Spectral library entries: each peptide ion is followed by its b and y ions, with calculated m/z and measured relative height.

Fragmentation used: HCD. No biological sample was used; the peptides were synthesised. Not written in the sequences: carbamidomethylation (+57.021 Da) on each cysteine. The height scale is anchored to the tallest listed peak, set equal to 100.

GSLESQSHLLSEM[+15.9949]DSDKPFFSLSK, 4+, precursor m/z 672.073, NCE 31
145.061|100 "b2"
147.113|44 "y1"
234.145|49 "y2"
258.145|5 "b3"
347.229|10 "y3"
387.187|8 "b4"
413.229|19 "y7++"
434.261|14 "y4"
474.219|5 "b5"
477.276|27 "y8++"
516.241|4 "y13+++"
534.790|5 "y9++"
578.306|26 "y10++"
581.329|13 "y5"
635.819|10 "y11++"
666.328|31 "y17+++"
695.338|16 "y18+++"
709.337|25 "y12++"
728.398|7 "y6"
738.025|42 "y19+++"
767.035|35 "y20+++"
773.858|12 "y13++"
810.049|36 "y21+++"
817.374|58 "y14++"
825.451|76 "y7"
847.744|84 "y22+++"
873.916|50 "y15++"
930.458|29 "y16++"
953.545|8 "y8"
998.988|18 "y17++"
1042.504|9 "y18++"
1068.572|5 "y9"
1155.604|7 "y10"
1270.631|6 "y11"

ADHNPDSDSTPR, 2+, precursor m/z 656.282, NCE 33
324.130|36 "b3"
438.173|38 "b4"
460.251|18 "y4"
563.250|20 "y10++"
662.310|17 "y6"
874.390|100 "y8"
988.433|21 "y9"

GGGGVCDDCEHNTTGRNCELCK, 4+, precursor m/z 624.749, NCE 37
115.050|41 "b2"
147.113|42 "y1"
172.072|31 "b3"
229.093|83 "b4"
307.143|78 "y2"
328.162|18 "b5"
420.228|25 "y3"
497.226|12 "y12+++"
518.737|6 "y8++"
549.270|6 "y4"
569.261|8 "y9++"
593.584|15 "y14+++"
619.784|24 "y10++"
631.926|25 "y15+++"
670.268|42 "y16+++"
676.806|48 "y11++"
723.612|100 "y17+++"
730.762|8 "b14++"
745.335|61 "y12++"
809.857|25 "y13++"
889.872|31 "y14++"
947.385|29 "y15++"
1004.899|37 "y16++"
1036.466|12 "y8"
1084.914|20 "y17++"
1137.514|7 "y9"
1238.562|6 "y10"
1352.604|13 "y11"

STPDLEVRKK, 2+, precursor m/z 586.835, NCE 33
147.113|2 "y1"
189.087|9 "b2"
275.208|1 "y2"
386.756|6 "y6++"
401.167|1 "b4"
431.309|2 "y3"
444.269|3 "y7++"
492.795|100 "y8++"
530.377|8 "y4"
543.319|4 "y9++"
643.293|1 "b6"
659.420|11 "y5"
772.504|16 "y6"
887.531|13 "y7"
984.584|34 "y8"
1026.558|1 "b9"

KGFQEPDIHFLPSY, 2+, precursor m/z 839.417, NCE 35
182.081|6 "y1"
186.124|2 "b2"
269.113|31 "y2"
333.192|3 "b3"
366.166|100 "y3"
401.690|1 "b7++"
458.232|1 "b8++"
461.251|3 "b4"
479.250|12 "y4"
526.762|100 "b9++"
590.293|10 "b5"
600.296|30 "b10++"
626.318|1 "y5"
656.838|6 "b11++"
687.346|1 "b6"
705.364|1 "b12++"
748.880|1 "b13++"
763.377|2 "y6"
802.373|21 "b7"
876.461|1 "y7"
915.457|48 "b8"
1052.516|12 "b9"
1088.541|1 "y9"
1199.584|12 "b10"
1217.584|1 "y10"
1312.668|14 "b11"

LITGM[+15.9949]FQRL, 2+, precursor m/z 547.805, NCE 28
132.102|1 "y1"
227.175|22 "b2"
288.203|4 "y2"
328.223|4 "b3"
355.686|3 "y5++"
384.197|1 "y6++"
385.245|1 "b4"
416.262|4 "y3"
434.721|20 "y7++"
482.258|4 "b8++"
491.263|5 "y8++"
532.280|1 "b5"
563.330|9 "y4"
710.365|5 "y5"
767.387|20 "y6"
807.407|1 "b7"
868.435|100 "y7"
981.519|5 "y8"

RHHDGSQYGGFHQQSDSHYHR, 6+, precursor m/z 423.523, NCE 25
147.587|1 "b2++"
175.119|10 "y1"
216.117|1 "b3++"
273.630|9 "b4++"
294.167|10 "b2"
302.141|15 "b5++"
306.654|6 "y4++"
312.178|7 "y2"
345.657|25 "b6++"
350.170|23 "y5++"
409.686|44 "b7++"
431.226|6 "b3"
432.194|18 "y10+++"
451.199|5 "y7++"
475.241|17 "y3"
481.217|9 "y11+++"
491.218|1 "b8++"
500.224|21 "y12+++"
515.228|3 "y8++"
519.231|100 "y13+++"
546.253|4 "b4"
573.585|13 "y14+++"
579.258|6 "y9++"
603.275|2 "b5"
612.300|2 "y4"
647.787|8 "y10++"
690.303|3 "b12++"
690.307|3 "b6"
699.332|2 "y5"
778.343|3 "y13++"
814.359|1 "y6"
901.391|2 "y7"